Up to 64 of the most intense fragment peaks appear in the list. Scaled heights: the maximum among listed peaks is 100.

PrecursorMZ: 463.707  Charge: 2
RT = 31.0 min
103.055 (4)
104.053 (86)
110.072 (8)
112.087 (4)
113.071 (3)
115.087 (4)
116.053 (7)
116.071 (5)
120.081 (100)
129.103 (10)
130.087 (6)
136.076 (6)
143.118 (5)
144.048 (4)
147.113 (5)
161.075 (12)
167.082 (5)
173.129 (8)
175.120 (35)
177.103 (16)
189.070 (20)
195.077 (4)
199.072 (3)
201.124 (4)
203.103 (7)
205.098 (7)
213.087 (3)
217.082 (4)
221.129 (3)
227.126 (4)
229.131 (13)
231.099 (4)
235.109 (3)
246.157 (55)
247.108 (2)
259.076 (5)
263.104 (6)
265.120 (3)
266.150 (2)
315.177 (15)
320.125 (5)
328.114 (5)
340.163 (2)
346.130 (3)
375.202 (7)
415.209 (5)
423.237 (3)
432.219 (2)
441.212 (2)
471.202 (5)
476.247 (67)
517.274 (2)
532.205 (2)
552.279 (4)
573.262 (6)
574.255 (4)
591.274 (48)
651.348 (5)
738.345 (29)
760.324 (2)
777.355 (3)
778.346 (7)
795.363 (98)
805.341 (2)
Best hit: MGFDTEAR
Assignment confidence: confident
Runners-up: none found
Chemical formula: C38H59N11O14S; Bond coverage: 7 of 7; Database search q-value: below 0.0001; Neutral mass: 925.399 Da; Order not fixed by the main ion series: none
Fragment annotation:
- 104.053: imm. M
- 112.087: imm. R-17
- 120.081: imm. F
- 161.075: a2
- 175.120: y1
- 177.103: internal GF-28
- 189.070: b2
- 199.072: internal DT-18
- 203.103: internal TE-28
- 205.098: internal GF
- 213.087: internal TE-18
- 217.082: internal DT
- 229.131: y2-17
- 231.099: internal TE
- 235.109: internal FD-28
- 246.157: y2
- 263.104: internal FD
- 320.125: internal GFD
- 375.202: y3
- 476.247: y4
- 573.262: y5-18
- 591.274: y5
- 738.345: y6
- 777.355: y7-18
- 778.346: y7-17
- 795.363: y7

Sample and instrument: Conditions of this sample: material: cell pellet. The protease here was trypsin. Which instrument? Q Exactive.